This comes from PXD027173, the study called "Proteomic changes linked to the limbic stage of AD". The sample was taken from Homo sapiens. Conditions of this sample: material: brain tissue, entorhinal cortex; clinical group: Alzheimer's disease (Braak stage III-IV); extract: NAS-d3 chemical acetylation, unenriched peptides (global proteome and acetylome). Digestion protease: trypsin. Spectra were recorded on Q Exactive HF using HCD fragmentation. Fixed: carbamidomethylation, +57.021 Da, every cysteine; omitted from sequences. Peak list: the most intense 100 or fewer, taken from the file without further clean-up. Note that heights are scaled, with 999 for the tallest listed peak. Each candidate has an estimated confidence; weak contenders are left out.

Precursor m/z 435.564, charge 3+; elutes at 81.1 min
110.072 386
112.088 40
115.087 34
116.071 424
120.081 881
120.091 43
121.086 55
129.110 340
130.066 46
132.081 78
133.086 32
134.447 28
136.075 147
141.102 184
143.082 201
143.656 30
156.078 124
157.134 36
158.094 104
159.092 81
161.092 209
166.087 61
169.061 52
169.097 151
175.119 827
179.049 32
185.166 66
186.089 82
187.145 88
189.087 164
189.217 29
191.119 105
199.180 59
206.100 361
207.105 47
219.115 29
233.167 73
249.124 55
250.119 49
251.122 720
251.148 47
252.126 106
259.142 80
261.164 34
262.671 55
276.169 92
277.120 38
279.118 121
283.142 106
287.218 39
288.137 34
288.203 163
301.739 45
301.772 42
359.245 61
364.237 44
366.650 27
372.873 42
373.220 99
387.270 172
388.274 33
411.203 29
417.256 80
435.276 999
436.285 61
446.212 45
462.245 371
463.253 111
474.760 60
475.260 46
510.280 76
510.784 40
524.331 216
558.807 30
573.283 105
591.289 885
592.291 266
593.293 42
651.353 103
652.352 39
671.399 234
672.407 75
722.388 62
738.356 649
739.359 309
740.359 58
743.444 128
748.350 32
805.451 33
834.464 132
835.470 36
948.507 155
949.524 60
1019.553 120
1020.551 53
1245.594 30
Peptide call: STPANYFHVLR (confident)
Modified residues: none | Molecular formula: C60H89N17O16 | Calculated mass: 1303.6673 Da | Matched intensity: 34% | Backbone bonds with an ion: 9 of 10 | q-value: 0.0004 | From protein: 2-oxoglutarate dehydrogenase-like, mitochondrial (OGDHL, Q9ULD0) | Residues: 819-829 | Precursor neutral mass: 1303.670 Da | Termini: one end was not made by the enzyme | Order taken from the database: S1-T2
What each peak is: y1 175.12, y2 288.20, y3 387.27, y4 524.33, y4++ 262.67, y5 671.40, y6 834.46, y7 948.51, y7++ 474.76, y8 1019.55, y8++ 510.28, y9++ 558.81, y9+++ 372.87, b2 189.09, y1-NH3 158.09, a2 161.09, int. PAN 283.14, immonium H 110.07, immonium R-NH3 112.09, immonium F 120.08, immonium Y 136.08, immonium F isotope 121.09, y3 isotope 388.27, y7++ isotope 475.26, y8++ isotope 510.78, y5 isotope 672.41, y6 isotope 835.47, y8 isotope 1020.55